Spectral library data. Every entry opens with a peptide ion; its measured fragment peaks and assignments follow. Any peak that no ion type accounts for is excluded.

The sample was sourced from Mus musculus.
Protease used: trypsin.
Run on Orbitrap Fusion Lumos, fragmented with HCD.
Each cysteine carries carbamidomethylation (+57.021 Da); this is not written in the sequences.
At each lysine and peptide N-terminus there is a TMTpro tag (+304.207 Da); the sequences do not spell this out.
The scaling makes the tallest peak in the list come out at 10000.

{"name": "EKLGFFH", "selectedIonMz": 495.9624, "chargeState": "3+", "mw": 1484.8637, "data": [[110.071,4976,"immonium H"],[120.081,2603,"immonium F"],[156.077,10000,"y1"],[303.145,1552,"y2"],[305.215,1820,"tag ion"],[406.262,809,"a1"],[433.784,960,"b2 2+"],[518.837,3884,"b4 2+"],[592.371,2917,"b5 2+"]]}
Estimated probability: 95%